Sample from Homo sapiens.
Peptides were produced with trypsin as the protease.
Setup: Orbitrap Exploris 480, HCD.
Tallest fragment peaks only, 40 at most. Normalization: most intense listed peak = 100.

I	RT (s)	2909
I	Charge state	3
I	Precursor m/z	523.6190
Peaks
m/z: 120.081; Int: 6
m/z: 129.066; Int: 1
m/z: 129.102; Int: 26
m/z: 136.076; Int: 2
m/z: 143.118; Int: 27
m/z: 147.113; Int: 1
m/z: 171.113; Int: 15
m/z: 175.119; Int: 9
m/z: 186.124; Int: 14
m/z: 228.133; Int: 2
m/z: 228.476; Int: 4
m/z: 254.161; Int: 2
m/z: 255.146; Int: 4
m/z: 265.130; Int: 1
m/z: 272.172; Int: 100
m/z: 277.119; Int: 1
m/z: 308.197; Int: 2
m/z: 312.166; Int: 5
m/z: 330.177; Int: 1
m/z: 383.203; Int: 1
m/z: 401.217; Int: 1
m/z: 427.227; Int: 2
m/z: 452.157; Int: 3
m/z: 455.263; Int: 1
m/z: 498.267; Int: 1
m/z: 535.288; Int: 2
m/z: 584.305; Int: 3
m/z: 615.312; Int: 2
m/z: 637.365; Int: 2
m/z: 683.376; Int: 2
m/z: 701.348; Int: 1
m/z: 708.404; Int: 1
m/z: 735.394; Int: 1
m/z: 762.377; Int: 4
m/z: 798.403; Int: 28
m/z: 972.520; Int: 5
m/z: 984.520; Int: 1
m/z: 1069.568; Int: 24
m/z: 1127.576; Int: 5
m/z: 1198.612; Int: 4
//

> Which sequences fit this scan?
1. VAGSGKPPIFEVDPR, almost certain, 99%

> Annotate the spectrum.
272.172 y2, 143.118 a2, 1069.568 y9, 171.113 b2, 186.124 int GK, 175.119 y1, 120.081 F immonium, 972.520 y8, 255.146 y2-NH3, 762.377 y6, 584.305 int PPIFE, 228.133 b3, 615.312 y5, 683.376 int PPIFEV, 308.197 int PPI, 535.288 y9²⁺, 254.161 y2-H2O, 277.119 int FE, 330.177 int GSGK, 455.263 int PPIF, 735.394 y14²⁺, 129.066 int AG, 701.348 int PIFEVD

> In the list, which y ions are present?
y1, y2, y5, y6, y8, y9 and y14.